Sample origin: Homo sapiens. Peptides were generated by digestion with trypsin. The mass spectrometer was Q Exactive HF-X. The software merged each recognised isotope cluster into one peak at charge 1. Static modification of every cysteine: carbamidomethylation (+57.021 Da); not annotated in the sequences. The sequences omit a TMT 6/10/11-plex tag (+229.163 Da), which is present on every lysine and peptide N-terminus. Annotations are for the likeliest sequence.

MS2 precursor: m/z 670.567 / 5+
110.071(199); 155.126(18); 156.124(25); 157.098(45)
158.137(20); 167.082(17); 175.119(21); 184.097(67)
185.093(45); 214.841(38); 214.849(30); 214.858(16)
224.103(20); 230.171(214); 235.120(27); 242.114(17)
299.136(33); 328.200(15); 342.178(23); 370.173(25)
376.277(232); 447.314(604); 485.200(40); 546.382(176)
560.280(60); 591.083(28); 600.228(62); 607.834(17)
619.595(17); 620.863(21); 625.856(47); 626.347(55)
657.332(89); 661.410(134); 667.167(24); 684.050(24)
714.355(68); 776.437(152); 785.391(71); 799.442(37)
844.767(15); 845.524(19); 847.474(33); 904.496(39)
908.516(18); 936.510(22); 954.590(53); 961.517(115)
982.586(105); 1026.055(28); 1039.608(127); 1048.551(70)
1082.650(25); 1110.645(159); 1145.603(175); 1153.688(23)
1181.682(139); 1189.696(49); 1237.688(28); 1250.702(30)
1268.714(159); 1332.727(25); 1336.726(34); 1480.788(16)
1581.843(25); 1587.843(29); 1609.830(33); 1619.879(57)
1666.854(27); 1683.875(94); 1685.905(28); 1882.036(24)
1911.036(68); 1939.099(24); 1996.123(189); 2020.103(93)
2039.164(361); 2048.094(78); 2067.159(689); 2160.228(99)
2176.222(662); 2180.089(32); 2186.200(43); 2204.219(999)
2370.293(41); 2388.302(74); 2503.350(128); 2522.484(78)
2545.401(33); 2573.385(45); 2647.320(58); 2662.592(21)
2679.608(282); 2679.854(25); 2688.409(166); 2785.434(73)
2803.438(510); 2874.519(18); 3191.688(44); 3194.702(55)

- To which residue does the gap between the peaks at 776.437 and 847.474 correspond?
  gap=71.037; residue=alanine (A); residue mass=71.037

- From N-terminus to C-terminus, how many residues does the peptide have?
  Its length is 27 residues.

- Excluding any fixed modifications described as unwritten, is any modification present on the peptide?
  The answer is no.

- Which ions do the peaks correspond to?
  376.277,y_1
447.314,y_2
546.382,y_3
661.410,y_4
776.437,y_5
847.474,y_6
904.496,y_7
961.517,y_8
1048.551,y_9
1145.603,y_10
845.524,b_5
982.586,b_6
328.200,b_6^3
1039.608,b_7
1110.645,b_8
1181.682,b_9
1268.714,b_10
1581.843,b_13
1939.099,b_14
1996.123,b_15
2067.159,b_16
2204.219,b_17
2388.302,b_19
2573.385,b_22
2688.409,b_23
2803.438,b_24
1250.702,b_10-H2O
625.856,b_10-H2O^2
626.347,b_10-NH3^2
2186.200,b_17-H2O
2370.293,b_19-H2O
2785.434,b_24-H2O
954.590,a_6
1082.650,a_8
1153.688,a_9
2039.164,a_16
2176.222,a_17
2545.401,a_22
667.167,prec-NH3^5
157.098,int(SP-CO)
167.082,int(SP-H2O)
185.093,int(SP)
224.103,int(PSG-H2O)
235.120,int(HP)
242.114,int(PSG)
299.136,int(PSGG)
370.173,int(PSGGA)
485.200,int(PSGGAD)
110.071,Imm-H
230.171,cleaved tag

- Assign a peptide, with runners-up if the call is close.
  GSKGGHGAASPSEKGAHPSGGADDVAK
Conf.: very high, 99%

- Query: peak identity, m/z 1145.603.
  For m/z 1145.603, the assignment is y_10: the last 10 residues (PSGGADDVAK), charge 1+.

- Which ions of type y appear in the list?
  y1, y2, y3, y4, y5, y6, y7, y8, y9 and y10.